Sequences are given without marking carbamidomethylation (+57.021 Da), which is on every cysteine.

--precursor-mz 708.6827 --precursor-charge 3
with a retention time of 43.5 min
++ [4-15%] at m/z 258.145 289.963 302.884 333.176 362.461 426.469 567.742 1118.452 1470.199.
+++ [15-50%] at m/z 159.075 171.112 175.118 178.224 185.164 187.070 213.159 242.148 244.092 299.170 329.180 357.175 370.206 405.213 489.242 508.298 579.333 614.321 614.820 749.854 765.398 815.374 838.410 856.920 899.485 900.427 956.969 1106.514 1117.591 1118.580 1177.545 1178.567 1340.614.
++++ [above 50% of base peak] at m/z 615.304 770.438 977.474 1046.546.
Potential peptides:
1. DAGLASVAVYAEPDADAPHVR, probability 99%
Modifications: none | Elemental formula: C92H142N26O32 | Mass error: -1.0 ppm | Share of listed intensity explained: 37% | Backbone bonds with an ion: 11 of 20 | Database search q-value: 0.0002 | Source protein: Biotin-dependent acyl-coenzyme A carboxylase alpha3 subunit (accA3, I7G6G9) | Residues: 30-50 | Organism: Mycolicibacterium smegmatis | Neutral mass: 2123.026 Da | Residues the ladder does not order: D1-A2, A5-V9, P13-D14, A15-D16, P18-V20
Peak identities: [(175.118, "y1"), (508.298, "y4"), (579.333, "y5"), (765.398, "y7"), (977.474, "y9"), (489.242, "y9^2+"), (1106.514, "y10"), (1177.545, "y11"), (1340.614, "y12"), (187.070, "b2"), (244.092, "b3"), (357.175, "b4"), (159.075, "a2"), (329.180, "a4"), (242.148, "int AGL"), (258.145, "int ASV"), (405.213, "int AVYA")]

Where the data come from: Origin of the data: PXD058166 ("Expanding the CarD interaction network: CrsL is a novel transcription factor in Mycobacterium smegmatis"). The sample was taken from Mycolicibacterium smegmatis. Recorded for this sample: material: cells; genotype: CarD-FLAG; treatment: anhydrotetracycline induction; dose: 1 ng/mL anhydrotetracycline; time: stationary phase (24 h); medium: Middlebrook 7H9 with 0.2% glycerol and 0.05% Tween 80; extract: anti-FLAG immunoprecipitation eluate. Proteolysis: trypsin. Data were collected with HCD fragmentation on Orbitrap Fusion Lumos.